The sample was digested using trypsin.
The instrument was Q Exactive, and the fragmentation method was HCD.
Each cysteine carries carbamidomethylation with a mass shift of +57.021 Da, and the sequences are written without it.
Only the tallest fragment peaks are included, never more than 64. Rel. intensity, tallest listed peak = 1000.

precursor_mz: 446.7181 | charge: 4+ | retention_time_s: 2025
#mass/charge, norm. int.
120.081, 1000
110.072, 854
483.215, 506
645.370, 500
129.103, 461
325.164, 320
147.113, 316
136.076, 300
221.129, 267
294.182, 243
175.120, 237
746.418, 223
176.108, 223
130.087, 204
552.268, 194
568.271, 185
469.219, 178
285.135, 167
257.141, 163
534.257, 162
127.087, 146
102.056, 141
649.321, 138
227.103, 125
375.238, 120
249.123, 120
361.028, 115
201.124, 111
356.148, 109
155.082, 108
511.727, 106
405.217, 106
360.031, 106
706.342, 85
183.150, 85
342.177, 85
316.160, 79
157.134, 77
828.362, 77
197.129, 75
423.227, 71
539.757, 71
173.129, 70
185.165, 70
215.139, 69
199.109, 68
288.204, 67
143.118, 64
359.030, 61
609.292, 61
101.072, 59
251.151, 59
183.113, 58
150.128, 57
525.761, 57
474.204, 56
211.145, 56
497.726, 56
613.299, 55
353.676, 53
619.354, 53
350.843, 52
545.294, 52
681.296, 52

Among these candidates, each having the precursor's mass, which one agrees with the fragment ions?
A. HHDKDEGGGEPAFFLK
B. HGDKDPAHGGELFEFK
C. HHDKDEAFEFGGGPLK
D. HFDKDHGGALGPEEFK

Chosen: D (HFDKDHGGALGPEEFK). A count of matched b and y ions gives 1 for A, 3 for B, 1 for C and 12 for D.

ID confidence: 99%
Peak labels: 147.113 is y1 +K; 294.182 is y2 +F; 423.227 is y3 +E; 552.268 is y4 +E; 649.321 is y5 +P; 325.164 is y5^2; 706.342 is y6 +G; 353.676 is y6^2; 285.135 is b2 +HF; 483.215 is b9^2; 539.757 is b10^2 +L; 568.271 is b11^2 +G; 129.103 is y1-H2O; 130.087 is y1-NH3; 405.217 is y3-H2O; 534.257 is y4-H2O; 316.160 is y5-H2O^2; 257.141 is a2; 127.087 is GP-CO internal; 155.082 is GP internal; 199.109 is PE-CO internal; 227.103 is PE internal; 356.148 is PEE internal; 102.056 is Imm-E; 110.072 is Imm-H; 120.081 is Imm-F